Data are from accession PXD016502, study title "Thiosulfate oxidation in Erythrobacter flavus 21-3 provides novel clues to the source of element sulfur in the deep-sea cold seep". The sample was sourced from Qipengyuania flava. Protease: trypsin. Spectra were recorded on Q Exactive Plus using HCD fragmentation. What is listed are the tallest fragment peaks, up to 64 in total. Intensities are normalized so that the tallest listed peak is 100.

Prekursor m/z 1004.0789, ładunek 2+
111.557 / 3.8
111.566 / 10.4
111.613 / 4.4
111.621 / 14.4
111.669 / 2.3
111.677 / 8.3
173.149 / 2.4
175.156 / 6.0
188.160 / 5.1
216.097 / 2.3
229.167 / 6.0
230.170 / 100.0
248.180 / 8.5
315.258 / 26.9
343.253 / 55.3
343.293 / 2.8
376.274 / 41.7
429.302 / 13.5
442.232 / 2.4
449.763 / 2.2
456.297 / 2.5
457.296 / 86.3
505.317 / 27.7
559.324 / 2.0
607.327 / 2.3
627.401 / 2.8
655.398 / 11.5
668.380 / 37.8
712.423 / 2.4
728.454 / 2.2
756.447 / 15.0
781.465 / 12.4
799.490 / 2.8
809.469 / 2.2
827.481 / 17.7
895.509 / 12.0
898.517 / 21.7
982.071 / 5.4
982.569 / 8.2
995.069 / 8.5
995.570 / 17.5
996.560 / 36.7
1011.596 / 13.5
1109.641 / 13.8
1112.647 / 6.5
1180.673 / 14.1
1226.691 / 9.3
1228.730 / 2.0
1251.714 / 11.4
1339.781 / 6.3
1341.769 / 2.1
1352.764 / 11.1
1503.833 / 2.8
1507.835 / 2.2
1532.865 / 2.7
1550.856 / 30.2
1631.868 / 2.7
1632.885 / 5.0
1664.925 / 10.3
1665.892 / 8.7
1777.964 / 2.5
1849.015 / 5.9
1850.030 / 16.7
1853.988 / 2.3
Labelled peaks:
mz,ion
376.27,y1+
505.32,y2+
668.38,y3+
781.47,y4+
895.51,y5+
996.56,y6+
1109.64,y7+
1180.67,y8+
1251.71,y9+
1352.76,y10+
1550.86,y12+
1664.93,y13+
343.25,b1+
457.30,b2+
655.40,b4+
756.45,b5+
827.48,b6+
898.52,b7+
1011.60,b8+
1112.65,b9+
1226.69,b10+
1339.78,b11+
1631.87,b13+
1532.87,y12-H2O+
809.47,b6-H2O+
315.26,a1+
429.30,a2+
627.40,a4+
728.45,a5+
799.49,a6+
995.07,prec-H2O++
995.57,prec-NH3++
216.10,internal TN
442.23,internal PTTAA
230.17,cleaved tag
1632.89,b13+ M+1
Possible sequences:
  (+229.16)-LNPTTAALTNIYEK(+229.16) (0.99)
Modifications: a TMT 6/10/11-plex tag on the N-terminus and a TMT 6/10/11-plex tag on K14
Elemental formula: C85[13C]8H153N19[15N]2O27
Calculated mass: 2006.1454 Da
Error: -1.1 ppm
Share of listed intensity explained: 83%
Cleavages seen: 12 of 13
Neutral mass: 2006.143 Da
Order not shown by the fragments: P3-T4